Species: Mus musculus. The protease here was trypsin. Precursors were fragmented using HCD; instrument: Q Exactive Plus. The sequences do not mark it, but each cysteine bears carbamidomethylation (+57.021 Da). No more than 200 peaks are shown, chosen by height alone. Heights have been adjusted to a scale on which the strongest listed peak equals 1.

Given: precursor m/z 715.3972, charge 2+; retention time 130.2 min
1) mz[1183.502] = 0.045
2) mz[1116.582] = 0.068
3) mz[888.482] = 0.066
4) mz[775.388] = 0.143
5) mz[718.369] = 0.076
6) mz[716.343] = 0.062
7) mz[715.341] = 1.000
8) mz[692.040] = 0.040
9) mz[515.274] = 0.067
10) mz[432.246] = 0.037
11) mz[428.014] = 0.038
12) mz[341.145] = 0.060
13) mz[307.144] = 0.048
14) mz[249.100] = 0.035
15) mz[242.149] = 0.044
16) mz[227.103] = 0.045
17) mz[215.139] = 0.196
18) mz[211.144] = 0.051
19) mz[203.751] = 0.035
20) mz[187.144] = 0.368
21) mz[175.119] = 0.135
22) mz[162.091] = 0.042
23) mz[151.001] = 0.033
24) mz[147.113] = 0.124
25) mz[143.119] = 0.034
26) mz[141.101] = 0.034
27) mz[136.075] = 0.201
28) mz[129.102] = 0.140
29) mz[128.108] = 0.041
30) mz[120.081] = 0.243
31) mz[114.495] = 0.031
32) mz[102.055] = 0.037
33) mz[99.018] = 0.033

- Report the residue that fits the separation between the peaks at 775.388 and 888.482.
  Peak-to-peak difference 113.094; matches leucine or isoleucine (L/I), residue mass 113.084.

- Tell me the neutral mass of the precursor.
  1428.780 Da, obtained as 2 × (m/z − 1.00728).

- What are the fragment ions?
  102.055 → imm(E)
129.102 → y1-H2O
147.113 → y1
187.144 → a2
215.139 → b2
432.246 → y4
775.388 → y7
888.482 → y8
1116.582 → y10

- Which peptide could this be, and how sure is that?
  TLVDLLTNQVGEK
Assignment confidence: 0.99

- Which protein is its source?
  Cullin-9 (Cul9, Q80TT8), residues 735 to 747.